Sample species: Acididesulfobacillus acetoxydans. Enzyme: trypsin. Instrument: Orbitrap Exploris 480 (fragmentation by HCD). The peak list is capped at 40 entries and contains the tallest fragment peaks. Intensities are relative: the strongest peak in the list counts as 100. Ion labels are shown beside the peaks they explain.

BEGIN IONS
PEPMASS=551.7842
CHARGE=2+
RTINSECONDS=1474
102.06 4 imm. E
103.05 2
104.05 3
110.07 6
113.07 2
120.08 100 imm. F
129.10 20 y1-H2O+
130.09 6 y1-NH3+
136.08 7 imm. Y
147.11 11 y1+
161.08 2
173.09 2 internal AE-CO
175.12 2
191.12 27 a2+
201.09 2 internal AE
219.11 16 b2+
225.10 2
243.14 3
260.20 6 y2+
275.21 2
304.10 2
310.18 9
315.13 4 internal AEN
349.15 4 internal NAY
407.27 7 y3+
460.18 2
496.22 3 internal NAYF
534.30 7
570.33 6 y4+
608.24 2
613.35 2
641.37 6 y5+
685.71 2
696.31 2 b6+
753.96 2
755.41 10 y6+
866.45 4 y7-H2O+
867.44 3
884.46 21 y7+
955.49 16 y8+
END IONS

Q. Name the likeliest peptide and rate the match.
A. FAENAYFIK
Certainty: 99%

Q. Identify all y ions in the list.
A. y1, y2, y3, y4, y5, y6, y7 and y8.

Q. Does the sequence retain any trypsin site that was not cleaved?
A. None present.

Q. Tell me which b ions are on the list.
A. b2 and b6.

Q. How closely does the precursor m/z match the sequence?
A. The calculated value is m/z 551.7820, and the resulting error is +3.9 ppm.